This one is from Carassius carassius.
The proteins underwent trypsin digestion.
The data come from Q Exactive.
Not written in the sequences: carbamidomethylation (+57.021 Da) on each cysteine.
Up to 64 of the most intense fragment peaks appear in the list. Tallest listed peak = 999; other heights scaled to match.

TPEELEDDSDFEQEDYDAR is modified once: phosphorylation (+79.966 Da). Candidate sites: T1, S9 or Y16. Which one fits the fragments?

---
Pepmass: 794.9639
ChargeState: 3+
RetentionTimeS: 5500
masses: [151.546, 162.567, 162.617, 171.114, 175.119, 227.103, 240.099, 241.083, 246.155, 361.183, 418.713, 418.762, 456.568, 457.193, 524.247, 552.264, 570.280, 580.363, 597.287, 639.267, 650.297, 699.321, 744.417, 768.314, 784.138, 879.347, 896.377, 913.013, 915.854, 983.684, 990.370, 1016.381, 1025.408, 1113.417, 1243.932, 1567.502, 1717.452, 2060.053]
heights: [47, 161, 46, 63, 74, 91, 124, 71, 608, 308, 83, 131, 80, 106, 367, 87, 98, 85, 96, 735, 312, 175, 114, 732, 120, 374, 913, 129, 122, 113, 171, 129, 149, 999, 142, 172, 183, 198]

Checked against y5 at 639.267, y6 at 768.314 and y7 at 896.377: S9 fits, no fit for Y16. On the basis of b4 at 457.193, b5 at 570.280 and b6 at 699.321, the site that fits is S9, not T1. It is on S9, making the peptide TPEELEDDS[Phospho]DFEQEDYDAR.

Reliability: 0.98
Fragment annotation: {"175.12": "y1", "246.16": "y2", "361.18": "y3", "524.25": "y4", "639.27": "y5", "768.31": "y6", "896.38": "y7", "1025.41": "y8", "457.19": "b4", "570.28": "b5", "699.32": "b6", "879.35": "y7-NH3", "552.26": "b5-H2O", "1113.42": "b10-H3PO4", "171.11": "a2", "227.10": "internal-PE"}